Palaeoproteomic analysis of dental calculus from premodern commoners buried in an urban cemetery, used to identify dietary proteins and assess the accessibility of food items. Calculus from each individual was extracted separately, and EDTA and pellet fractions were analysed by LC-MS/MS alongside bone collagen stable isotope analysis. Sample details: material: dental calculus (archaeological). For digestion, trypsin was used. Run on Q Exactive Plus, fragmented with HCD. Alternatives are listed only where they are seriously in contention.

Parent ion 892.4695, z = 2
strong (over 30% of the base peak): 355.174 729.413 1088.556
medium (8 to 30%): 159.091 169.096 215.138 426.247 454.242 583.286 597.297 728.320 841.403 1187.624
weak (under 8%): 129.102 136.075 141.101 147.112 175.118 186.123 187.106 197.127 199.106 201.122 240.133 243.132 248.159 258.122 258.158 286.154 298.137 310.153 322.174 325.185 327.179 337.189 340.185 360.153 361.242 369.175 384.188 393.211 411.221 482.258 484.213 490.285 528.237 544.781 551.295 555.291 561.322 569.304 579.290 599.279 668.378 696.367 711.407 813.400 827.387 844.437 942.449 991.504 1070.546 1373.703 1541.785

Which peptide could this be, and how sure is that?
#1 EIPAWVPFDPAAQ(deam)ITK: confident, 99%

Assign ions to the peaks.
y(1) (147.112), y(2) (248.159), y(3) (361.242), y(4) (490.285), y(5) (561.322), y(7) (729.413), y(8) (844.437), y(9) (991.504), y(10) (1088.556), y(10)^2 (544.781), y(11) (1187.624), y(12) (1373.703), y(14) (1541.785), b(2) (243.132), b(3) (340.185), b(4) (411.221), b(5) (597.297), b(6) (696.367), y(1)-H2O (129.102), y(7)-H2O (711.407), y(10)-H2O (1070.546), b(3)-H2O (322.174), b(4)-H2O (393.211), b(5)-H2O (579.290), a(2) (215.138), a(5) (569.304), internal PA-CO (141.101), internal PA (169.096), internal VP (197.127), internal PAA (240.133), internal AW (258.122), internal WV-CO (258.158), internal WV (286.154), internal PAW (355.174), internal PFD (360.153), internal PAAQ(deam) (369.175), internal PAWV (454.242), internal PAAQ(deam)I (482.258), internal PAWVP (551.295), internal PFDPAA (599.279), Imm-W (159.091)

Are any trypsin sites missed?
No.